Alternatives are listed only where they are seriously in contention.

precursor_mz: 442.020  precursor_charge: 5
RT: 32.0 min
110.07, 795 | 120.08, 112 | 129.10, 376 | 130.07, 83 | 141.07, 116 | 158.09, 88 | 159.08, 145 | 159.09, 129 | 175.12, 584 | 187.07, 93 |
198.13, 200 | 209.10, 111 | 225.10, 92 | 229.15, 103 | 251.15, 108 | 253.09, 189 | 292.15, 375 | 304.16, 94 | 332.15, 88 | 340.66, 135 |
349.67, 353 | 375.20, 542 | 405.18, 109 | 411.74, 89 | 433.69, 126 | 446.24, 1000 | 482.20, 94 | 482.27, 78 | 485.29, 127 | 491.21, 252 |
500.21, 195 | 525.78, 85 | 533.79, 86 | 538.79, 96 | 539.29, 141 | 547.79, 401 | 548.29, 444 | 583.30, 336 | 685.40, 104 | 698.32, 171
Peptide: KGWLSLHTGNLDGEDHAAER (confidence 99%)
Explained intensity: 84%
Bond coverage: 11 of 19
Observed mass: 2205.064 Da
Stretches of unproven order: K1-L4, S5-L6, T8-N10, D12-E14
Marked peaks:
  446.24 y4+
  110.07 H immonium
  175.12 y1+
  375.20 y3+
  548.29 b10++ iso1
  547.79 b10++
  292.15 y5++
  349.67 y6++
  583.30 y5+
  491.21 y9-H2O++
  500.21 y9++
  253.09 DH internal
  698.32 y6+
  159.08 TG internal
  340.66 y6-H2O++
  159.09 W immonium
  485.29 b4+
  433.69 y8-H2O++
  141.07 TG-H2O internal
  209.10 HA internal
  405.18 y7-H2O++
  251.15 LH internal
  685.40 b6+
  538.79 b10-H2O++
  304.16 y2+
  187.07 GE internal
  225.10 DH-CO internal
  411.74 b7++
  158.09 y1-NH3+

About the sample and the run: Sample from Homo sapiens. Digestion of the proteins employed trypsin. Fragmented using HCD.